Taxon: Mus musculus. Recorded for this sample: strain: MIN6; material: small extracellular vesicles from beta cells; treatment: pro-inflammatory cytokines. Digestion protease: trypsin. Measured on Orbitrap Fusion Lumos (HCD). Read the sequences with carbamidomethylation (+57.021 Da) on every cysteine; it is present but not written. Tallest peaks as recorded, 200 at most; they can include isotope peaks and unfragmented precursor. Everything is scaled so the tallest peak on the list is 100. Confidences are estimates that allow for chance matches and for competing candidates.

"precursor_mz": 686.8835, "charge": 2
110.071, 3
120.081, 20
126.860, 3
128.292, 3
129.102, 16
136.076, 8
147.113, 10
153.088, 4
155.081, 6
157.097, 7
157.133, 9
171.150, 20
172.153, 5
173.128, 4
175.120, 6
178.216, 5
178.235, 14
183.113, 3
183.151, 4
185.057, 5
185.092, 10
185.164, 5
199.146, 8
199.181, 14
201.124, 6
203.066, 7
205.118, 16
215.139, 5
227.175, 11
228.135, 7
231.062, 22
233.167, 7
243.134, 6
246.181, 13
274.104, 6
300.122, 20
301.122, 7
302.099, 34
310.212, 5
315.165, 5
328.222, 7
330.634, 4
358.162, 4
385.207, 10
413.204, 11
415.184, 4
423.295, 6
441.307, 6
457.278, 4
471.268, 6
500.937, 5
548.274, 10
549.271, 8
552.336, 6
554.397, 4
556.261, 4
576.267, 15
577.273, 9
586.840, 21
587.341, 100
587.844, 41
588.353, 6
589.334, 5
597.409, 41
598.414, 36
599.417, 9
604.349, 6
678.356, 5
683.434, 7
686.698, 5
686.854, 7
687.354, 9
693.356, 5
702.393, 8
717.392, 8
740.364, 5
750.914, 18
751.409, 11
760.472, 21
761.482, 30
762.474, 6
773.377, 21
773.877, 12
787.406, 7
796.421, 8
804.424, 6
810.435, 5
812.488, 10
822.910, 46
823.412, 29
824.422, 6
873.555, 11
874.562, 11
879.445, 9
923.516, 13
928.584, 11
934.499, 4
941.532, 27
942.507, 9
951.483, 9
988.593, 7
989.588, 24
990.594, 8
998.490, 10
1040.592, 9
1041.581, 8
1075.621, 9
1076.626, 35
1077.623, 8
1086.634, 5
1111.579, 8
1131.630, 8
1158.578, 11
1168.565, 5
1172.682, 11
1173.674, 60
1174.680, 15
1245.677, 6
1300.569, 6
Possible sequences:
1. IITILEEEVQVS | fairly high, 90%
Mods: none
Theoretical neutral mass: 1371.7497 Da
Precursor error: +2.0 ppm
Backbone bonds with an ion: 9 of 11
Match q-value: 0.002
Protein's organism: Bos taurus
Neutral mass: 1371.752 Da
Peptide ends: one end was not made by the enzyme
Peak assignments: [(199.181, "a2"), (205.118, "y2"), (227.175, "b2"), (310.212, "b3-H2O"), (315.165, "y3-H2O"), (328.222, "b3"), (423.295, "b4-H2O"), (441.307, "b4"), (554.397, "b5"), (683.434, "b6"), (812.488, "b7"), (923.516, "b8-H2O"), (941.532, "b8"), (1040.592, "b9")]